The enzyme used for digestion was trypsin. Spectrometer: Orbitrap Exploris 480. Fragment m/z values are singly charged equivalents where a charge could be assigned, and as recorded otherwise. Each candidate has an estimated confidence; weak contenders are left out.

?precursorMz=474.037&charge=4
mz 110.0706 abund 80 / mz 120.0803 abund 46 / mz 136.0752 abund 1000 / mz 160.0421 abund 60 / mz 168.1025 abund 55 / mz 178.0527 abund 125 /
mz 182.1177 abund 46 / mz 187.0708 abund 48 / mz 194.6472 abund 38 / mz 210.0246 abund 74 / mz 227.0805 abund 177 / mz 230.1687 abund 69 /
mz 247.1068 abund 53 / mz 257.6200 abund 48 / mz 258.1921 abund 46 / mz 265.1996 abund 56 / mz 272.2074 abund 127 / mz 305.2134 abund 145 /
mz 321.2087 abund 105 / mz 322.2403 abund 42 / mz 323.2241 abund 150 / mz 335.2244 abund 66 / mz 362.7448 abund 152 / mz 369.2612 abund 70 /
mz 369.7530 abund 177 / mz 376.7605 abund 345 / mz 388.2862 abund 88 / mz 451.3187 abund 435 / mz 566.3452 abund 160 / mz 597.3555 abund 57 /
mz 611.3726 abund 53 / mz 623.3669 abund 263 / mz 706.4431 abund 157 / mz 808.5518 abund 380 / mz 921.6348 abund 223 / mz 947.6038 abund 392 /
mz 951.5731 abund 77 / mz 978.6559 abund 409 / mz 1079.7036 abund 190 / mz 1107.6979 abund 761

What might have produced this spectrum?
{"[TMTpro]-K[TMTpro]ALGEYGDK[TMTpro]": "confident"}

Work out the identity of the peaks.
136.08  imm Y
187.07  internal-GE
305.21  tag ion
369.26  b1++
451.32  y1
566.35  y2
623.37  y3
808.55  b2
921.63  b3
978.66  b4
1079.70  a5
1107.70  b5

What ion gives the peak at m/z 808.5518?
Peak m/z 808.5518 -> b2: the first 2 residues (KA), charge 1+.

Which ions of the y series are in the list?
y1, y2 and y3.

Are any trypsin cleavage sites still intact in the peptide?
1: after K1.

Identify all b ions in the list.
b1, b2, b3, b4 and b5.